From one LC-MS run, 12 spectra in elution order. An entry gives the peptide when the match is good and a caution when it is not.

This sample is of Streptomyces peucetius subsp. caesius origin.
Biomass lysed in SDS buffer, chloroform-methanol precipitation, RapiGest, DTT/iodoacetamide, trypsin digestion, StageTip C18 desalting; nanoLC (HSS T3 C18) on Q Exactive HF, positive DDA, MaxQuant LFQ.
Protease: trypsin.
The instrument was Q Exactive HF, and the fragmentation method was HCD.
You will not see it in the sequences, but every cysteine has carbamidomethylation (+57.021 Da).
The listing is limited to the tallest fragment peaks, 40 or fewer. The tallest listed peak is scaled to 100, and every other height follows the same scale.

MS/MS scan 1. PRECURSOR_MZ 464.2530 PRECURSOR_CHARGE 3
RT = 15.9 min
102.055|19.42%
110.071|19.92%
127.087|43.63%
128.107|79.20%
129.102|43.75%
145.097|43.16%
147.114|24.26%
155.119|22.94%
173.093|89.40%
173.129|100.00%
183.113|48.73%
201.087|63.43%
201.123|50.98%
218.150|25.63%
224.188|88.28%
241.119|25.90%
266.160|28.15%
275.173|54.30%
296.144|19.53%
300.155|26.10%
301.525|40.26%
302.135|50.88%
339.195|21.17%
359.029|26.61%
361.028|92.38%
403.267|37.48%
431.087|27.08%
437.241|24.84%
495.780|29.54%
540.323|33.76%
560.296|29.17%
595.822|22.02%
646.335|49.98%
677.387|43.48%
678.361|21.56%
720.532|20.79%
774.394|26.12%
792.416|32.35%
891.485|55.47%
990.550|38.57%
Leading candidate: VTAEVVDHHKGAK
Estimated confidence: 99%
Modified residues: none | Share of listed intensity explained: 69%
Explained peaks:
m/z 147.114: y1
m/z 218.150: y2
m/z 275.173: y3
m/z 403.267: y4
m/z 540.323: y5
m/z 677.387: y6
m/z 339.195: y6(2+)
m/z 792.416: y7
m/z 891.485: y8
m/z 990.550: y9
m/z 495.780: y9(2+)
m/z 560.296: y10(2+)
m/z 595.822: y11(2+)
m/z 646.335: y12(2+)
m/z 201.123: b2
m/z 129.102: y1-H2O
m/z 774.394: y7-H2O
m/z 437.241: y8-H2O(2+)
m/z 183.113: b2-H2O
m/z 173.129: a2
m/z 145.097: TA-CO internal
m/z 173.093: TA internal
m/z 201.087: AE internal
m/z 266.160: HK internal
m/z 300.155: AEV internal
m/z 302.135: TAE internal
m/z 102.055: imm E
m/z 110.071: imm H

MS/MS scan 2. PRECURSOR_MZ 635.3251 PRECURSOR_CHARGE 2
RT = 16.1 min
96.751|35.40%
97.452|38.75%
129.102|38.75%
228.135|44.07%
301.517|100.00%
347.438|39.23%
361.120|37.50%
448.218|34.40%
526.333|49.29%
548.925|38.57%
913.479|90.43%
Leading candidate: AGVEGGGTDGPPKK
Estimated confidence: 60%
Other candidates: something unlisted, probability 40%
Explained peaks:
m/z 526.333: y5
m/z 913.479: y10
m/z 228.135: b3
m/z 129.102: y1-H2O

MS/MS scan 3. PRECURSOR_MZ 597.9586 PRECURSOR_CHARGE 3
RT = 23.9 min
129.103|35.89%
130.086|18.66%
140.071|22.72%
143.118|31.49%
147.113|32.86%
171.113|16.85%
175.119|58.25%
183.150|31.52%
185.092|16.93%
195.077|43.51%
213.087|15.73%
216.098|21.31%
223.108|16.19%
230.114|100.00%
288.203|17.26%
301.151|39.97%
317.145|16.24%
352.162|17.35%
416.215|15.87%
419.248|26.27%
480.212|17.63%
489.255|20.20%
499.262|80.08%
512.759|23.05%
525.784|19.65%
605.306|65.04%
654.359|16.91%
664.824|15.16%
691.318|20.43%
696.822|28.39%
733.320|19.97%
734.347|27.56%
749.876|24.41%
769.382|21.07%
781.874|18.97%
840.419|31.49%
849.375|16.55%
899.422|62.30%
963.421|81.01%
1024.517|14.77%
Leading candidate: TQAVTSQIPDRDM[+15.9949]GEK
Estimated confidence: 90%
Modified residues: oxidation on M13 | Share of listed intensity explained: 43%
Explained peaks:
m/z 147.113: y1
m/z 480.212: y4
m/z 963.421: y8
m/z 696.822: y12(2+)
m/z 781.874: y14(2+)
m/z 230.114: b2
m/z 301.151: b3
m/z 129.103: y1-H2O
m/z 130.086: y1-NH3
m/z 416.215: y4-CH4SO
m/z 899.422: y8-CH4SO
m/z 664.824: y12-CH4SO(2+)
m/z 749.876: y14-CH4SO(2+)
m/z 213.087: b2-NH3
m/z 317.145: TSQ internal

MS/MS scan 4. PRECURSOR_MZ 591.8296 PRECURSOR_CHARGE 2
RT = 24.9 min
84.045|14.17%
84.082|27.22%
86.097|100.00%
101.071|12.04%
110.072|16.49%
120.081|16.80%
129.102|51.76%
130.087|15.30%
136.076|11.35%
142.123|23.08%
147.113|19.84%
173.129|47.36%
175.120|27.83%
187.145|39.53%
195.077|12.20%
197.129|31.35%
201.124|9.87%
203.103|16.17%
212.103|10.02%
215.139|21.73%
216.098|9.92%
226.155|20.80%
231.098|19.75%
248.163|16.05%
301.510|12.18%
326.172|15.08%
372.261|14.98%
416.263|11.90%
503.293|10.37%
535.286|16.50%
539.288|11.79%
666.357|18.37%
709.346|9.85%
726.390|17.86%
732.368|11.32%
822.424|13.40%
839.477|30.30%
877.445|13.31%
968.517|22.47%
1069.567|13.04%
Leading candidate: ITELNNHLTK
Estimated confidence: 99%
Modified residues: none | Share of listed intensity explained: 61%
Explained peaks:
m/z 147.113: y1
m/z 248.163: y2
m/z 726.390: y6
m/z 839.477: y7
m/z 968.517: y8
m/z 1069.567: y9
m/z 535.286: y9(2+)
m/z 215.139: b2
m/z 129.102: y1-H2O
m/z 130.087: y1-NH3
m/z 197.129: b2-H2O
m/z 326.172: b3-H2O
m/z 187.145: a2
m/z 203.103: TE-CO internal
m/z 231.098: TE internal
m/z 84.045: imm E-H2O
m/z 84.082: imm K-NH3
m/z 86.097: imm L/I
m/z 110.072: imm H

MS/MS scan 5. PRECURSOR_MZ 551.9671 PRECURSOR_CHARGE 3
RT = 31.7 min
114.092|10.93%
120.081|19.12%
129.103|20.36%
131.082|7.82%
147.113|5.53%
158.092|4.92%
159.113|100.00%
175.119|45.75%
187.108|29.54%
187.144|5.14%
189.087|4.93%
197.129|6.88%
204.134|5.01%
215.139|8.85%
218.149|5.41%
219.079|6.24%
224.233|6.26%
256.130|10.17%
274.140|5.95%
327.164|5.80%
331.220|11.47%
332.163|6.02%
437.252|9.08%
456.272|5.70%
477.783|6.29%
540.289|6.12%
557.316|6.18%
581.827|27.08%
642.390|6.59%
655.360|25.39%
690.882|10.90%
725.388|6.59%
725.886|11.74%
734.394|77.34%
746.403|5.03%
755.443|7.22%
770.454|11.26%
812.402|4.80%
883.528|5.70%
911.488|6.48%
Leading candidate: SVSAFGGHGVVVPERR
Estimated confidence: 99%
Modified residues: none | Share of listed intensity explained: 73%
Explained peaks:
m/z 175.119: y1
m/z 331.220: y2
m/z 557.316: y4
m/z 456.272: y8(2+)
m/z 581.827: y11(2+)
m/z 655.360: y12(2+)
m/z 690.882: y13(2+)
m/z 734.394: y14(2+)
m/z 187.108: b2
m/z 274.140: b3
m/z 158.092: y1-NH3
m/z 540.289: y4-NH3
m/z 725.388: y14-H2O(2+)
m/z 725.886: y14-NH3(2+)
m/z 256.130: b3-H2O
m/z 327.164: b4-H2O
m/z 159.113: a2
m/z 197.129: VP internal
m/z 120.081: imm F

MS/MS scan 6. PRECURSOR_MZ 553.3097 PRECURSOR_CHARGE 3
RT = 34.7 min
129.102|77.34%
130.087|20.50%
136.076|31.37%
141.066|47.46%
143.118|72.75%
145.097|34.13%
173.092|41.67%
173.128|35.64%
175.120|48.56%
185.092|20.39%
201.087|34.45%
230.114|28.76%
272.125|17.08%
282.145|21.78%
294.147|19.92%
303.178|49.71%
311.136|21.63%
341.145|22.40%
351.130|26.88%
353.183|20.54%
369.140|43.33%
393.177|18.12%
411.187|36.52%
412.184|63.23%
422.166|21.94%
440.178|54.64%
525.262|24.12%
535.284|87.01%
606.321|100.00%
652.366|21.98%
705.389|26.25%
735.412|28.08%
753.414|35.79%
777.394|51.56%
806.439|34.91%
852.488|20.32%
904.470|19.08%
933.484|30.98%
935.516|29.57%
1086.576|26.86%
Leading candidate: KPDTPLTVTVAGTTTR
Estimated confidence: 90%
Modified residues: none | Share of listed intensity explained: 32%
Explained peaks:
m/z 175.120: y1
m/z 535.284: y5
m/z 606.321: y6
m/z 705.389: y7
m/z 806.439: y8
m/z 652.366: b6
m/z 753.414: b7
m/z 852.488: b8
m/z 935.516: b9-H2O
m/z 230.114: AGT internal
m/z 411.187: PDTP internal

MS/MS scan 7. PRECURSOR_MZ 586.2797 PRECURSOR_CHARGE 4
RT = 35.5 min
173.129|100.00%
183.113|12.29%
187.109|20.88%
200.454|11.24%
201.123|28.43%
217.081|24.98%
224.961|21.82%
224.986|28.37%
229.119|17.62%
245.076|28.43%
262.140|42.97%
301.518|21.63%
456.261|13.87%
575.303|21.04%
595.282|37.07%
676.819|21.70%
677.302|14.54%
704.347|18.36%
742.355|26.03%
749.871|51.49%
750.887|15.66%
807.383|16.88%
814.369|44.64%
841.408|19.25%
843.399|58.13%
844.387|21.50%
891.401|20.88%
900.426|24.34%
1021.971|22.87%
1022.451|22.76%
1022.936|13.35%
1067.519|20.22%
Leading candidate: VSLDENADFRQPEHEALEDK
Estimated confidence: 90%
Modified residues: none | Share of listed intensity explained: 22%
Explained peaks:
m/z 262.140: y2
m/z 575.303: y5
m/z 704.347: y6
m/z 841.408: y7
m/z 749.871: y12(2+)
m/z 807.383: y13(2+)
m/z 187.109: b2

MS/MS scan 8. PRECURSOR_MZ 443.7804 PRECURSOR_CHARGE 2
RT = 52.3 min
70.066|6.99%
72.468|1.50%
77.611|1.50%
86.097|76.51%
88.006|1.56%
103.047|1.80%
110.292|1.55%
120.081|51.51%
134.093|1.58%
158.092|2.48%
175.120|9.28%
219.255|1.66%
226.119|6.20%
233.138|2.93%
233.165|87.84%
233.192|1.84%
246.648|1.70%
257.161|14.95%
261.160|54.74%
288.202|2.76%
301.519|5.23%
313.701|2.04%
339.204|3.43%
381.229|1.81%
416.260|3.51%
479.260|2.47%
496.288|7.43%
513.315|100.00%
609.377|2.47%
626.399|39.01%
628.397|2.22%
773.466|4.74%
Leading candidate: LFLPQLR
Estimated confidence: 99%
Modified residues: none | Share of listed intensity explained: 94%
Explained peaks:
m/z 175.120: y1
m/z 288.202: y2
m/z 416.260: y3
m/z 513.315: y4
m/z 257.161: y4(2+)
m/z 626.399: y5
m/z 313.701: y5(2+)
m/z 773.466: y6
m/z 261.160: b2
m/z 158.092: y1-NH3
m/z 496.288: y4-NH3
m/z 609.377: y5-NH3
m/z 233.165: a2
m/z 226.119: PQ internal
m/z 339.204: LPQ internal
m/z 70.066: imm P
m/z 86.097: imm L/I
m/z 120.081: imm F

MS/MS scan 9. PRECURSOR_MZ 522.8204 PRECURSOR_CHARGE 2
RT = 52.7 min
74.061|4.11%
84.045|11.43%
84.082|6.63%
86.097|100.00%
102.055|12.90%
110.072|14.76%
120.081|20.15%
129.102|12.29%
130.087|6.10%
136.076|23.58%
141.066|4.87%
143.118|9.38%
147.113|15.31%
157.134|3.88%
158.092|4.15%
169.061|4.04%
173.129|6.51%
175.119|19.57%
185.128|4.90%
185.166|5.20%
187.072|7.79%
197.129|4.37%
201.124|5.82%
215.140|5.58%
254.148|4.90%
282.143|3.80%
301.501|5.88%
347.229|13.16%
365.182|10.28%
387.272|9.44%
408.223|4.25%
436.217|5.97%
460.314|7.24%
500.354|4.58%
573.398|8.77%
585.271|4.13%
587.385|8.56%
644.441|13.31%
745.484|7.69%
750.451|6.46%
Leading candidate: EGLTAIISIK
Estimated confidence: 99%
Modified residues: none | Share of listed intensity explained: 62%
Explained peaks:
m/z 147.113: y1
m/z 347.229: y3
m/z 460.314: y4
m/z 573.398: y5
m/z 644.441: y6
m/z 745.484: y7
m/z 187.072: b2
m/z 129.102: y1-H2O
m/z 130.087: y1-NH3
m/z 169.061: b2-H2O
m/z 282.143: b3-H2O
m/z 102.055: a1
m/z 157.134: AI-CO internal
m/z 173.129: IS-CO internal
m/z 185.128: AI internal
m/z 197.129: LT-H2O internal
m/z 201.124: IS internal
m/z 215.140: LT internal
m/z 74.061: imm T
m/z 84.045: imm E-H2O
m/z 84.082: imm K-NH3
m/z 86.097: imm L/I
Probably mixed in: IEDSEIEYSIVLR, charge 3, m/z 522.61; its peaks: y1 175.119, y3 387.272, y4 500.354, y5 587.385, y6 750.451

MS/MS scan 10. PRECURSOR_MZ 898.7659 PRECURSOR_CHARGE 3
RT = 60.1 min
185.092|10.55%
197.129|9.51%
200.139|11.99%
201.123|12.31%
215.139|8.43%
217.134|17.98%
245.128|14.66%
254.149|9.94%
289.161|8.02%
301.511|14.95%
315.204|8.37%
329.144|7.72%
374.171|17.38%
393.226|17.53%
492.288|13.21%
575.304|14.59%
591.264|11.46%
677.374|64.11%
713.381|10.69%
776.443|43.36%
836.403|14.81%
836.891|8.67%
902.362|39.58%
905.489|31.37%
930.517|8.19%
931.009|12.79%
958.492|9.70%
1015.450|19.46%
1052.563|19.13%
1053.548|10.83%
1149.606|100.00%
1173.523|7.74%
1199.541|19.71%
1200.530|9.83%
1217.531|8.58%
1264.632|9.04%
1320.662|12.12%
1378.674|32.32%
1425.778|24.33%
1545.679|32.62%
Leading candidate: WADREEDITTVGGDPFEVGQVFAR
Estimated confidence: 99%
Modified residues: none | Share of listed intensity explained: 74%
Explained peaks:
m/z 393.226: y3
m/z 492.288: y4
m/z 677.374: y6
m/z 776.443: y7
m/z 905.489: y8
m/z 1052.563: y9
m/z 1149.606: y10
m/z 575.304: y10(2+)
m/z 1264.632: y11
m/z 1378.674: y13
m/z 902.362: b7
m/z 1015.450: b8
m/z 1217.531: b10
m/z 1545.679: b14
m/z 1199.541: b10-H2O
m/z 1200.530: b10-NH3
m/z 197.129: IT-H2O internal
m/z 201.123: TV internal
m/z 215.139: IT internal
m/z 217.134: PF-CO internal
m/z 245.128: PF internal
m/z 329.144: VGGD internal
m/z 374.171: PFE internal

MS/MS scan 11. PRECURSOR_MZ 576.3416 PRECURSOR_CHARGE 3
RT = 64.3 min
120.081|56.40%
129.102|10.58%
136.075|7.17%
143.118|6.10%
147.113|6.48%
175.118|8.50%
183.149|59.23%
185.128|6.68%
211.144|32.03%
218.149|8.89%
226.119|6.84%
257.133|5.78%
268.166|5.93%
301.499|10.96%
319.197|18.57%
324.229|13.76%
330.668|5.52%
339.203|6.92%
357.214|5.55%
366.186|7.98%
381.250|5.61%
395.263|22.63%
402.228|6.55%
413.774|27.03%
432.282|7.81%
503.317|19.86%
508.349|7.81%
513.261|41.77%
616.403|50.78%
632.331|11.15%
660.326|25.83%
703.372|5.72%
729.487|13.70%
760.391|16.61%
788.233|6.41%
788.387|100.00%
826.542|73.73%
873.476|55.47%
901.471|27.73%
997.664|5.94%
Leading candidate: RMPQFAGLPIIALTAK
Estimated confidence: 99%
Modified residues: none | Share of listed intensity explained: 93%
Explained peaks:
m/z 147.113: y1
m/z 218.149: y2
m/z 319.197: y3
m/z 432.282: y4
m/z 503.317: y5
m/z 616.403: y6
m/z 729.487: y7
m/z 826.542: y8
m/z 413.774: y8(2+)
m/z 513.261: b4
m/z 257.133: b4(2+)
m/z 660.326: b5
m/z 330.668: b5(2+)
m/z 366.186: b6(2+)
m/z 788.387: b7
m/z 901.471: b8
m/z 129.102: y1-H2O
m/z 632.331: a5
m/z 760.391: a7
m/z 873.476: a8
m/z 183.149: LP-CO internal
m/z 185.128: IA internal
m/z 211.144: LP internal
m/z 226.119: PQ internal
m/z 268.166: GLP internal
m/z 324.229: LPI internal
m/z 339.203: AGLP internal
m/z 357.214: ALTA internal
m/z 381.250: GLPI internal
m/z 395.263: PIIA internal
m/z 508.349: PIIAL internal
m/z 120.081: imm F

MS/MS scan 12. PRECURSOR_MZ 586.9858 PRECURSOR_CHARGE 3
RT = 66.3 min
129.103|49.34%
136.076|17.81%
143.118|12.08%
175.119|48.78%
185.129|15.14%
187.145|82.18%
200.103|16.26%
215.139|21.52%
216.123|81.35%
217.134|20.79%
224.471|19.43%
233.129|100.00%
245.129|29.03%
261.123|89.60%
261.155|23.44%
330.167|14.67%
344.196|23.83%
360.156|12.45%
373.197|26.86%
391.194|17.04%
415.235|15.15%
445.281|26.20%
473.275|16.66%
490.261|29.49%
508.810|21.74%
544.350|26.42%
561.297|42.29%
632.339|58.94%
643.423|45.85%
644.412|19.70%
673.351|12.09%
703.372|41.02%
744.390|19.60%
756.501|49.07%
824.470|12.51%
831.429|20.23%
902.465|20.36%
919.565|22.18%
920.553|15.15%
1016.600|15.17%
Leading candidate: TLDPFVALAQAAAVTDR
Estimated confidence: 99%
Modified residues: none | Share of listed intensity explained: 38%
Explained peaks:
m/z 175.119: y1
m/z 391.194: y3
m/z 490.261: y4
m/z 561.297: y5
m/z 632.339: y6
m/z 703.372: y7
m/z 831.429: y8
m/z 902.465: y9
m/z 215.139: b2
m/z 330.167: b3
m/z 673.351: b6
m/z 744.390: b7
m/z 187.145: a2
m/z 344.196: PFV internal
m/z 360.156: DPF internal
m/z 415.235: PFVA internal